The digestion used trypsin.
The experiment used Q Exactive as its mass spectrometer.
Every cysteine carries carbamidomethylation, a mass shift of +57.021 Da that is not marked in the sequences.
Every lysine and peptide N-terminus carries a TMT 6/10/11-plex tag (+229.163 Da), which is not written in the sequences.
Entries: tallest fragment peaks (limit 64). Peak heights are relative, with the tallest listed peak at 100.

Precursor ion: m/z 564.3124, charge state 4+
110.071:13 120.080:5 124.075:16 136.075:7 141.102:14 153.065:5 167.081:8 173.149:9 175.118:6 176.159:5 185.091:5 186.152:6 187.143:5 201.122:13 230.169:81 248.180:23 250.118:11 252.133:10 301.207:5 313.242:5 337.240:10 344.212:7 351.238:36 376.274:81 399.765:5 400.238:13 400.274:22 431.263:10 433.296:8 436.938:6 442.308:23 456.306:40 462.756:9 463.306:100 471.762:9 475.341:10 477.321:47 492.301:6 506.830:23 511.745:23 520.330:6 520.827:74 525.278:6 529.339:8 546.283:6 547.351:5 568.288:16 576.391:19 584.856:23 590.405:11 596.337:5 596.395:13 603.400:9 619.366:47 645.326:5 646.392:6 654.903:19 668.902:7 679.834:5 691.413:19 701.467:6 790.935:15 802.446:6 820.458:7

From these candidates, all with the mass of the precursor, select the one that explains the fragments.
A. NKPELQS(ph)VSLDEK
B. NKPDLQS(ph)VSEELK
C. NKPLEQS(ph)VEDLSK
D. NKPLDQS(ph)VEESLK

The answer is C, NKPLEQS(ph)VEDLSK.

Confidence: 0.99
Ions assigned:
376.274 y(1)
463.306 y(2)
576.391 y(3)
691.413 y(4)
820.458 y(5)
344.212 b(1)
701.467 b(2)
351.238 b(2)(2+)
399.765 b(3)(2+)
456.306 b(4)(2+)
520.827 b(5)(2+)
584.856 b(6)(2+)
802.446 y(5)-H2O
619.366 b(7)-H3PO4(2+)
668.902 b(8)-H3PO4(2+)
790.935 b(10)-H3PO4(2+)
201.122 LS internal
230.169 cleaved tag